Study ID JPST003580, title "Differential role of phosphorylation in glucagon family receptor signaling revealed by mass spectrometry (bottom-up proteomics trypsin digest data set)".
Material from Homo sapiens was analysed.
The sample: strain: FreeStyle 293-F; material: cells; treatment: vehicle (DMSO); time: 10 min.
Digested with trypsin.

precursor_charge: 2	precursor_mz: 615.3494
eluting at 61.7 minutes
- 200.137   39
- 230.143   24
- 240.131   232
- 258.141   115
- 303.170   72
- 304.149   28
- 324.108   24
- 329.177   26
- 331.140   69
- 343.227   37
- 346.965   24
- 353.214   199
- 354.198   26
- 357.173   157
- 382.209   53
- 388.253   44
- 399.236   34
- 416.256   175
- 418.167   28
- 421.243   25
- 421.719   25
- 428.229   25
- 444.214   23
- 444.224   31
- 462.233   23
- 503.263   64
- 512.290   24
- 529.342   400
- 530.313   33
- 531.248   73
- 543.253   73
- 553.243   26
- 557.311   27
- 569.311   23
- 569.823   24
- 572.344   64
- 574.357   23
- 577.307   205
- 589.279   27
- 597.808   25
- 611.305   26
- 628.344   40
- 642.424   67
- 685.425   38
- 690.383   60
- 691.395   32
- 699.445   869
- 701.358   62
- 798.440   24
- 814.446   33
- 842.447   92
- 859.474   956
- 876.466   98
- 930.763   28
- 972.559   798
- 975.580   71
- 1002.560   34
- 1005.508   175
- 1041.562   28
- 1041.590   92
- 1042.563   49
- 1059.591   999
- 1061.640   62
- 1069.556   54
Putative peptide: (+57.02)-LSLC(+57.02)GLLLQR (fairly high)
Formula: C53H96N16O15S; Intensity explained: 74%; Backbone bonds with an ion: 8 of 9; Protein: Gastric inhibitory polypeptide receptor (GIPR, P48546); Position in protein: 13-22; Protein's organism: Homo sapiens; Residues the ladder does not order: Q9-R10
Peak labels: 240.131 -> b2-H2O, 258.141 -> b2, 303.170 -> y2, 331.140 -> int LC(+57.02)G, 343.227 -> a3, 353.214 -> b3-H2O, 399.236 -> y3-NH3, 416.256 -> y3, 444.224 -> int LC(+57.02)GL, 503.263 -> a4, 529.342 -> y4, 531.248 -> b4, 642.424 -> y5, 699.445 -> y6, 701.358 -> b6, 814.446 -> b7, 842.447 -> y7-NH3, 859.474 -> y7, 972.559 -> y8, 1041.590 -> y9-H2O, 1042.563 -> y9-NH3, 1059.591 -> y9